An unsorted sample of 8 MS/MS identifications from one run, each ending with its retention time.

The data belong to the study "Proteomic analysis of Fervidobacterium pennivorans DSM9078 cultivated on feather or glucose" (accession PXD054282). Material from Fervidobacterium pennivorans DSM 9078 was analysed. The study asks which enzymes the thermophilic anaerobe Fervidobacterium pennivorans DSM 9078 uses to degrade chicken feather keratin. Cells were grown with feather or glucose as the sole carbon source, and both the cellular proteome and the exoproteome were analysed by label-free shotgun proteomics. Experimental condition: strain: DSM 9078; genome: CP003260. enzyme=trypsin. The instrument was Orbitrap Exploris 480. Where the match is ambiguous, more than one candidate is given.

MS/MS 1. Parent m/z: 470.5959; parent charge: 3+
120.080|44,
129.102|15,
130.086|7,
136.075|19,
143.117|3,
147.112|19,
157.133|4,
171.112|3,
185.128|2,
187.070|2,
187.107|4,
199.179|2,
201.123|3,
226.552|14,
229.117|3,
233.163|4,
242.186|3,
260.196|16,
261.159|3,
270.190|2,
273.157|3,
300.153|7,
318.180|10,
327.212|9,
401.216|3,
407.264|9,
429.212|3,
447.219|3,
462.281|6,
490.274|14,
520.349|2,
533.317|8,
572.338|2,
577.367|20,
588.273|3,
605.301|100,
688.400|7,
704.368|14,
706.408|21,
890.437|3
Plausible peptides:
1) RLGYDVEGLFLK (0.99)
Matched peaks: 120.080 -> immonium F, 129.102 -> y1-H2O+, 130.086 -> y1-NH3+, 136.075 -> immonium Y, 143.117 -> internal LG-CO, 147.112 -> y1+, 171.112 -> internal LG, 187.070 -> internal EG, 201.123 -> internal VE-CO, 229.117 -> internal VE, 233.163 -> internal LF-CO, 242.186 -> y2-H2O+, 260.196 -> y2+, 261.159 -> internal LF, 270.190 -> b2+, 300.153 -> internal EGL, 318.180 -> internal GLF, 327.212 -> b3+, 407.264 -> y3+, 447.219 -> internal EGLF, 462.281 -> a4+, 490.274 -> b4+, 520.349 -> y4+, 577.367 -> y5+, 588.273 -> b5-NH3+, 605.301 -> b5+, 688.400 -> y6-H2O+, 704.368 -> b6+, 706.408 -> y6+, 890.437 -> b8+
Eluted at 75.6 min

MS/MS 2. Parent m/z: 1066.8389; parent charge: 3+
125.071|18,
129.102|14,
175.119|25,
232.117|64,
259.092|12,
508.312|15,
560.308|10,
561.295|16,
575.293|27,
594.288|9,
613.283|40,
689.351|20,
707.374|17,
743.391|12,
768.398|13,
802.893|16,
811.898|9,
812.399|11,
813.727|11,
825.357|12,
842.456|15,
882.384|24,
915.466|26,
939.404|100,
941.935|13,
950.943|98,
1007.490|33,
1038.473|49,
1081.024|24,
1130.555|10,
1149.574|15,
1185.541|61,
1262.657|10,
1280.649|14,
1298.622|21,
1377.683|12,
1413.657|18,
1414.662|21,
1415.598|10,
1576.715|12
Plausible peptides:
1) TGPDGIARFPHIDSGTYDIFVGGPDHWDR (0.99)
Matched peaks: 175.119 -> y1+, 575.293 -> b11++, 594.288 -> b7-H2O+, 613.283 -> y4+, 689.351 -> b13++, 768.398 -> b8+, 802.893 -> b16-H2O++, 811.898 -> b16++, 812.399 -> b16++ isotope, 825.357 -> y6+, 882.384 -> y7+, 915.466 -> b9+, 939.404 -> y8+, 941.935 -> b18-H2O++, 950.943 -> b18++, 1007.490 -> b19++, 1038.473 -> y9+, 1081.024 -> b20++, 1130.555 -> b21++, 1149.574 -> b11+, 1185.541 -> y10+, 1262.657 -> b12+, 1298.622 -> y11+, 1377.683 -> b13+, 1413.657 -> y12+, 1414.662 -> y12+ isotope, 1576.715 -> y13+
Eluted at 82.3 min

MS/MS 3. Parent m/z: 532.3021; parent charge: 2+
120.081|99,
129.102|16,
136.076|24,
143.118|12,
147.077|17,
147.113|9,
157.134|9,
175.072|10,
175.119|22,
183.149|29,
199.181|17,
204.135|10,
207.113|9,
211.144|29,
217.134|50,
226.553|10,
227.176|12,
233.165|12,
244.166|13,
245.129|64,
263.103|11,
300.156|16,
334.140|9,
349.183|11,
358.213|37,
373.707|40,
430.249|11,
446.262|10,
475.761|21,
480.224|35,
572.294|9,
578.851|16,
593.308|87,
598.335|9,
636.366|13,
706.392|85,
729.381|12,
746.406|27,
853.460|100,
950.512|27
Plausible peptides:
1) LPFIIMSSR (0.99)
Matched peaks: 120.081 -> immonium F, 147.077 -> internal SS-CO, 175.072 -> internal SS, 175.119 -> y1+, 183.149 -> a2+, 199.181 -> internal II-CO, 211.144 -> b2+, 217.134 -> internal PF-CO, 227.176 -> internal II, 245.129 -> internal PF, 349.183 -> y3+, 358.213 -> b3+, 475.761 -> y8++, 480.224 -> y4+, 593.308 -> y5+, 706.392 -> y6+, 853.460 -> y7+, 950.512 -> y8+
Eluted at 77.8 min

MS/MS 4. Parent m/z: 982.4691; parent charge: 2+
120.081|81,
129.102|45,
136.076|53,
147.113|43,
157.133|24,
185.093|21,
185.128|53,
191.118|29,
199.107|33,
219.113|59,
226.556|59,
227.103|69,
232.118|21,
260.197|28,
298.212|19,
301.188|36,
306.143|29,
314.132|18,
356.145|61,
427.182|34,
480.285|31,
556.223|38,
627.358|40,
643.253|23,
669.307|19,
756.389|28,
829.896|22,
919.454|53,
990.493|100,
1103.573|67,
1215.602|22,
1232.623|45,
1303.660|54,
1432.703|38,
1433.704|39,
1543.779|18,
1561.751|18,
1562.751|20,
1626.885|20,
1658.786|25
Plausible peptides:
1) FASPEEAEIAYEFGYIK (0.99)
Matched peaks: 120.081 -> immonium F, 129.102 -> y1-H2O+, 136.076 -> immonium Y, 147.113 -> y1+, 157.133 -> internal IA-CO, 185.093 -> internal SP, 185.128 -> internal IA, 191.118 -> a2+, 199.107 -> internal PE-CO, 219.113 -> b2+, 227.103 -> internal PE, 260.197 -> y2+, 306.143 -> b3+, 356.145 -> internal PEE, 427.182 -> internal PEEA, 480.285 -> y4+, 556.223 -> internal PEEAE, 627.358 -> y5+, 669.307 -> internal PEEAEI, 756.389 -> y6+, 829.896 -> y14++, 919.454 -> y7+, 990.493 -> y8+, 1103.573 -> y9+, 1215.602 -> y10-NH3+, 1232.623 -> y10+, 1303.660 -> y11+, 1432.703 -> y12+, 1433.704 -> y12+ isotope, 1561.751 -> y13+, 1562.751 -> y13+ isotope, 1658.786 -> y14+
Eluted at 90.8 min

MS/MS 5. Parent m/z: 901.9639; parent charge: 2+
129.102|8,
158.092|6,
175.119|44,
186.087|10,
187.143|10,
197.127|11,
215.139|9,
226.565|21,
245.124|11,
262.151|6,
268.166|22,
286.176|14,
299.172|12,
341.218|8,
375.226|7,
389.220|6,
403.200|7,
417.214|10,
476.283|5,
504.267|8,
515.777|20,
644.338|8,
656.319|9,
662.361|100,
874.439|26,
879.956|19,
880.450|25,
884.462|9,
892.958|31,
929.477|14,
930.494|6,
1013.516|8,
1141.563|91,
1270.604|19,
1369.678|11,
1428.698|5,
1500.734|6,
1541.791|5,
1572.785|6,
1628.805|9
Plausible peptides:
1) ITAMVQERPDWTISR (0.99)
Matched peaks: 158.092 -> y1-NH3+, 175.119 -> y1+, 187.143 -> a2+, 197.127 -> b2-H2O+, 215.139 -> b2+, 245.124 -> y2-NH3+, 262.151 -> y2+, 268.166 -> b3-H2O+, 286.176 -> b3+, 389.220 -> a4+, 403.200 -> internal TAMV, 417.214 -> b4+, 476.283 -> y4+, 515.777 -> y8++, 644.338 -> b6+, 662.361 -> y5+, 874.439 -> y7+, 892.958 -> precursor-H2O++, 929.477 -> b8+, 1013.516 -> y8-NH3+, 1141.563 -> b10+, 1270.604 -> y10-NH3+, 1369.678 -> y11-NH3+, 1428.698 -> b12+, 1500.734 -> y12-NH3+, 1628.805 -> b14+
Eluted at 57.4 min

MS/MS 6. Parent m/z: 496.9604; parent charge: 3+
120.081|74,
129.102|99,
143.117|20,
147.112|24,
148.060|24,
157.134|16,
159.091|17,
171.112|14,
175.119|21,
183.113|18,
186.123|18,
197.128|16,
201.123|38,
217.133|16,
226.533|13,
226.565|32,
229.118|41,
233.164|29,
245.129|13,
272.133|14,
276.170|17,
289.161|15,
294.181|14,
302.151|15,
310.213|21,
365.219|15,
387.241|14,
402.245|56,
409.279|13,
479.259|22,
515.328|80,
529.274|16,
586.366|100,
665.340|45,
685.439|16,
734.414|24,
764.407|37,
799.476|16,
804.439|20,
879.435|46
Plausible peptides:
1) FKPFGINVALLNR (0.99)
Matched peaks: 120.081 -> immonium F, 175.119 -> y1+, 272.133 -> y2-NH3+, 276.170 -> b2+, 289.161 -> y2+, 302.151 -> internal PFG, 402.245 -> y3+, 479.259 -> b9-NH3++, 515.328 -> y4+, 529.274 -> internal PFGIN, 586.366 -> y5+, 685.439 -> y6+, 799.476 -> y7+, 804.439 -> b7+
Probably mixed in: LDVWNAFK (2+), giving 147.112 -> y1+, 229.118 -> b2+, 294.181 -> y2+, 365.219 -> y3+, 665.340 -> y5+, 764.407 -> y6+, 879.435 -> y7+
Eluted at 78.8 min

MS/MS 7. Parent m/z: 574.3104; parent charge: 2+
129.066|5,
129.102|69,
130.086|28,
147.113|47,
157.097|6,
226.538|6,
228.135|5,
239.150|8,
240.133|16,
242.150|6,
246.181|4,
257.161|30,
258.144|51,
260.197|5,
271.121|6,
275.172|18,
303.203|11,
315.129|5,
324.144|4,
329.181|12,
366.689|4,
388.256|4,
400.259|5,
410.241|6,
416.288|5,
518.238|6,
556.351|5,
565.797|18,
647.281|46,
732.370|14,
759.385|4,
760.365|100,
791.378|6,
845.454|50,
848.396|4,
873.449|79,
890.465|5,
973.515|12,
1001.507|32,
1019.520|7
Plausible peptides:
1) MRTEELIQK (0.99)
Matched peaks: 129.102 -> y1-H2O+, 130.086 -> y1-NH3+, 147.113 -> y1+, 242.150 -> internal IQ, 257.161 -> y2-H2O+, 258.144 -> y2-NH3+, 271.121 -> b2-NH3+, 275.172 -> y2+, 324.144 -> b5++, 388.256 -> y3+, 518.238 -> b4+, 565.797 -> precursor-NH3++, 647.281 -> b5+, 732.370 -> a6+, 760.365 -> b6+, 845.454 -> a7+, 873.449 -> b7+, 973.515 -> a8+, 1001.507 -> b8+
Eluted at 24.6 min

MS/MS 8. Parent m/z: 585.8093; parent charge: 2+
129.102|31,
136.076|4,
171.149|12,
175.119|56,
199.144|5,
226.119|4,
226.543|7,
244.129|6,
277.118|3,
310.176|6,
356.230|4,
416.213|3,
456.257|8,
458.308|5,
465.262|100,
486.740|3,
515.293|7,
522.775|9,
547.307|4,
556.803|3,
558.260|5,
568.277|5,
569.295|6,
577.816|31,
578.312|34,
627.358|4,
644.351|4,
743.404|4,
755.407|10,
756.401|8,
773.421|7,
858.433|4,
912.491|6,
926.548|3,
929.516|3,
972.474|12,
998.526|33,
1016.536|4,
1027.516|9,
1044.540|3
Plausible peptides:
1) VVNDVEPKDR (0.99)
Matched peaks: 171.149 -> a2+, 175.119 -> y1+, 199.144 -> b2+, 486.740 -> y8++, 515.293 -> y4+, 743.404 -> y6+, 858.433 -> y7+, 972.474 -> y8+
Eluted at 15.8 min